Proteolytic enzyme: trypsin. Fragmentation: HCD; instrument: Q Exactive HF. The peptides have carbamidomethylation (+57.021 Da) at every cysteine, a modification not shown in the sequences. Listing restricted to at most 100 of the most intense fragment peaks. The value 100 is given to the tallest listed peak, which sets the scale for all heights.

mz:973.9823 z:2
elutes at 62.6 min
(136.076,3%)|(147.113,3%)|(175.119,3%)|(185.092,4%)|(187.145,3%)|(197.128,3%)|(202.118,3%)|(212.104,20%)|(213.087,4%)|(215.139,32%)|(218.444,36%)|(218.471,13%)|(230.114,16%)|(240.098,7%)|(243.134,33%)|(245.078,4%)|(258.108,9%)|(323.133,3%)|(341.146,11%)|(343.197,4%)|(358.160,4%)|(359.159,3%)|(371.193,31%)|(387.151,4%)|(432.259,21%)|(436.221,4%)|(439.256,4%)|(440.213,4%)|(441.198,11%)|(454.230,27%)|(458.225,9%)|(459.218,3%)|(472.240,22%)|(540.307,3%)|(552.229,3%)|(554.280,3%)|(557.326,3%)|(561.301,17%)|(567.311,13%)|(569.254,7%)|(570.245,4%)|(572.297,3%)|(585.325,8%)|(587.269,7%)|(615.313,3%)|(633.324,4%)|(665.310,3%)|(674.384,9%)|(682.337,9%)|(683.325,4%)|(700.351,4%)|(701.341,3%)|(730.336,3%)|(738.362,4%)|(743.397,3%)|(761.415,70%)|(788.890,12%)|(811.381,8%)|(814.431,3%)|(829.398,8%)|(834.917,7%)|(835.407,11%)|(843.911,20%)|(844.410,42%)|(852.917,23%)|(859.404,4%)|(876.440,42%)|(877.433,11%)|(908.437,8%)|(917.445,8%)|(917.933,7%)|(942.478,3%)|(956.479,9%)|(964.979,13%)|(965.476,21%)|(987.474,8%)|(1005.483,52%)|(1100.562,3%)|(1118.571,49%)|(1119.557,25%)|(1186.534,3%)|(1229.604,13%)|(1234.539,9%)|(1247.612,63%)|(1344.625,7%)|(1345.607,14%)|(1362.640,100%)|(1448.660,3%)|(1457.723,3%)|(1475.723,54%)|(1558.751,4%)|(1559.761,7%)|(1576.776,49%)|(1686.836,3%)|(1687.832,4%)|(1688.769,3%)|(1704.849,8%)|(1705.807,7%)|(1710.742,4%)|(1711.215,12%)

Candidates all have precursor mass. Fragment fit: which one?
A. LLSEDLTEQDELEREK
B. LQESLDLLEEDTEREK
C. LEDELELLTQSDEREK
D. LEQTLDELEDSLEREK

D fits best.

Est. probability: 0.99
Peak assignments: 147.113 [y1], 202.118 [internal QT-28], 212.104 [internal QT-18], 215.139 [a2], 230.114 [internal QT], 240.098 [internal EQ-18], 243.134 [b2], 245.078 [internal DE], 258.108 [internal EQ], 341.146 [internal EQT-18], 343.197 [a3], 358.160 [internal LDE], 359.159 [internal EQT], 371.193 [b3], 432.259 [y3], 454.230 [b4-18], 458.225 [internal QTLD], 472.240 [b4], 557.326 [a5], 561.301 [y4], 567.311 [b5-18], 585.325 [b5], 674.384 [y5], 682.337 [b6-18], 683.325 [b6-17], 700.351 [b6], 738.362 [y12^2], 761.415 [y6], 788.890 [y13^2], 811.381 [b7-18], 829.398 [b7], 843.911 [y14-18^2], 844.410 [y14-17^2], 852.917 [y14^2], 876.440 [y7], 908.437 [y15-18^2], 917.445 [y15^2], 942.478 [b8], 964.979 [parent-18^2], 965.476 [parent-17^2], 987.474 [y8-18], 1005.483 [y8], 1100.562 [y9-18], 1118.571 [y9], 1229.604 [y10-18], 1247.612 [y10], 1344.625 [y11-18], 1345.607 [y11-17], 1362.640 [y11], 1457.723 [y12-18], 1475.723 [y12], 1558.751 [y13-18], 1559.761 [y13-18 M+1], 1576.776 [y13]